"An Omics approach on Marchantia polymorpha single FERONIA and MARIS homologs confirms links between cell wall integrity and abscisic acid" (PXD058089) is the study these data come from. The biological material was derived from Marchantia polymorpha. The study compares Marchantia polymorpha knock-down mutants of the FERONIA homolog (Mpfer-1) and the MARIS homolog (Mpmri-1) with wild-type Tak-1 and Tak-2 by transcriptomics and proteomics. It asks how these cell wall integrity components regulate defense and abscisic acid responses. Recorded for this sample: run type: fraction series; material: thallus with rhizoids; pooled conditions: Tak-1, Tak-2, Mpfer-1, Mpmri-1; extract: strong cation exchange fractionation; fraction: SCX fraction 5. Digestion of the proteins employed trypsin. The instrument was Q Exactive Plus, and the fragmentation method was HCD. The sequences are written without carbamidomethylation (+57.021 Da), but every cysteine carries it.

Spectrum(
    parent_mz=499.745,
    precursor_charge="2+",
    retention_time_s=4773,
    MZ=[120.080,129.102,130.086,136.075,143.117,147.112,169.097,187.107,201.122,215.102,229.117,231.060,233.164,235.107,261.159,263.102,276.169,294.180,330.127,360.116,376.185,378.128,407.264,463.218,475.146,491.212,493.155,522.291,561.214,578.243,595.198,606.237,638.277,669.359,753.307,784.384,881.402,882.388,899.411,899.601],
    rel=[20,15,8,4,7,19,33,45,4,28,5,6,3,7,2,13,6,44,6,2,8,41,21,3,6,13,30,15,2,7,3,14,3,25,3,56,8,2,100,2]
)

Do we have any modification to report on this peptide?
Negative.

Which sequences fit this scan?
VDDFDLFK
Reliability: very high, 99%
Other candidates: -

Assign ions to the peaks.
ion	m/z
y1	147.112
y2	294.180
y3	407.264
y4	522.291
y5	669.359
y6	784.384
y7	899.411
b2	215.102
b3	330.127
y1-H2O	129.102
y1-NH3	130.086
y2-H2O	276.169
y7-H2O	881.402
y7-NH3	882.388
a2	187.107
DL-CO internal	201.122
DL internal	229.117
DD internal	231.060
LF-CO internal	233.164
DF-CO internal	235.107
LF internal	261.159
DF internal	263.102
FDL internal	376.185
DDF internal	378.128
DFDL internal	491.212
DDFD internal	493.155
imm(F)	120.080

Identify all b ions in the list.
b2 and b3.

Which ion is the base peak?
The ion observed at m/z 899.411 is y7. It represents the last 7 residues (DDFDLFK), charge 1+.

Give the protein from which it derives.
pantothenate kinase (AXG93_583s1010, A0A176W1G3), residues 795 to 802; it is shared, with other genes numbering 1.

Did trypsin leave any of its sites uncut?
Missed sites: 0.